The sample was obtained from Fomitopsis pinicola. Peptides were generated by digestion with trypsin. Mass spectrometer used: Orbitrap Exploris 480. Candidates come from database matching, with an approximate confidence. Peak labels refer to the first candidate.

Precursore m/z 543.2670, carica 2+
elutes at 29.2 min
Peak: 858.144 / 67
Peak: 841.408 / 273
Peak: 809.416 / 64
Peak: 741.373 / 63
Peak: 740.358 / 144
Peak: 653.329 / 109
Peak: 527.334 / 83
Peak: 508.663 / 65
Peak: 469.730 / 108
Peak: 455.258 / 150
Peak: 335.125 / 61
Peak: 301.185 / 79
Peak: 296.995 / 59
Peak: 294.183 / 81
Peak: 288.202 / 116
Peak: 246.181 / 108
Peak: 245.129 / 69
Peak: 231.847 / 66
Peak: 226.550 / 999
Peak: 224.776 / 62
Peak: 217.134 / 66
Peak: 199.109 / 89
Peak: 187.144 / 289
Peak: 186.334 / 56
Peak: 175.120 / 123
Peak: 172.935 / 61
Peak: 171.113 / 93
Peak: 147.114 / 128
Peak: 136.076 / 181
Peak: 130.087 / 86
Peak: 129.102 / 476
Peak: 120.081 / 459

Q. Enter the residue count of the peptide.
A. Its length is 10 residues.

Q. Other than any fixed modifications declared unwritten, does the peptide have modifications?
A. No, none.

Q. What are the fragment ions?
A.
m/z 147.114: y1
m/z 294.183: y2
m/z 653.329: y6
m/z 740.358: y7
m/z 841.408: y8
m/z 469.730: y9²⁺
m/z 245.129: b2
m/z 129.102: y1-H2O
m/z 130.087: y1-NH3
m/z 217.134: a2
m/z 120.081: imm F

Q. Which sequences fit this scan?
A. FPTSSASNFK
Posterior probability: 0.99

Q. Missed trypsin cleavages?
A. Missed sites: 0.

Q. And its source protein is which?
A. Dipeptidyl-peptidase V (DAEQUDRAFT_721414, A0A165TTD4, Daedalea quercina), residues 163 to 172 (shared; other genes: 1).

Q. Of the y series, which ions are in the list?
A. y1, y2, y6, y7, y8 and y9.